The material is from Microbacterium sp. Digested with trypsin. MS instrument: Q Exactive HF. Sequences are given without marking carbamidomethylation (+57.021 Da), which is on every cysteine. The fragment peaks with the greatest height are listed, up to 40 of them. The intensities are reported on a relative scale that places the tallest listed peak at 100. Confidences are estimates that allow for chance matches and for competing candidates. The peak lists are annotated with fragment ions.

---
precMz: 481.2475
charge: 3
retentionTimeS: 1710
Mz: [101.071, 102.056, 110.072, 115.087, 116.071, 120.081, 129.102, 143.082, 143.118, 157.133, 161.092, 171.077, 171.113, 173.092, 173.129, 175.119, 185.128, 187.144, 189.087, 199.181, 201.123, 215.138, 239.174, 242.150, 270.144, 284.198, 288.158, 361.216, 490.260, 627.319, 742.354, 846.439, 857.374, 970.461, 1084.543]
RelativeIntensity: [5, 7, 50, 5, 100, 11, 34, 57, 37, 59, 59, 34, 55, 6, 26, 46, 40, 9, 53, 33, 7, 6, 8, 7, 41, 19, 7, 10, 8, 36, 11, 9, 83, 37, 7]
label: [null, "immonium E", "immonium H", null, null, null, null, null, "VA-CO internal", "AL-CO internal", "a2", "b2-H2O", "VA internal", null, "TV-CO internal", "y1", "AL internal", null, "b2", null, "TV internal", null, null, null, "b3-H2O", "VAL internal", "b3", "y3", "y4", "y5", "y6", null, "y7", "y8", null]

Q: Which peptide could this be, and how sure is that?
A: STVALIDDHESVR (0.99)

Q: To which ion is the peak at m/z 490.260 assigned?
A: The annotation at m/z 490.260 is y4, which stands for the last 4 residues (ESVR), charge 1+.